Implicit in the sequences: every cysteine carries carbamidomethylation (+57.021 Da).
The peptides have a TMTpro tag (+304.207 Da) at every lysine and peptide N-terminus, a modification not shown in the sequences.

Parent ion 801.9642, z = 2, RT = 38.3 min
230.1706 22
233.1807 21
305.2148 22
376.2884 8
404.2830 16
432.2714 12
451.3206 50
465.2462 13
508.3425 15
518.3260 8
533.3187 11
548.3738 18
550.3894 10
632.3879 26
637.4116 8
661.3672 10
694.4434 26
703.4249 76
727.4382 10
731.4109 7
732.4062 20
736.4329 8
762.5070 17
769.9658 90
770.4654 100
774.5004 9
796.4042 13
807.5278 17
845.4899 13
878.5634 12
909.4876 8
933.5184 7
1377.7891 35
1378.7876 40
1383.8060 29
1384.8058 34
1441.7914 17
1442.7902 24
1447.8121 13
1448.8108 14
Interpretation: CM[+15.9949]LALGSVK (prob. 99%)
Monoisotopic mass: 1601.9130 Da
Explained intensity: 44%
Observed mass: 1601.914 Da
Peptide ends: one end was not made by the enzyme
Order taken from the database: M2-L3, G6-S7
Ions assigned: y(1) = 451.3206 | y(2) = 550.3894 | y(4) = 694.4434 | y(5) = 807.5278 | y(6) = 878.5634 | b(1) = 465.2462 | b(4) = 796.4042 | b(5) = 909.4876 | b(3)-64 = 661.3672 | b(4)-64 = 732.4062 | b(5)-64 = 845.4899 | p-64^2 = 769.9658 | cleaved tag = 305.2148 | p-64^2 M+1 = 770.4654

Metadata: Species: Homo sapiens. Recorded for this sample: material: cells; health: childhood B cell precursor acute lymphoblastic leukemia; extract: soluble protein after heat treatment; fraction: 57. Enzyme: trypsin. Instrument used: Q Exactive HF. Fragmentation used: HCD.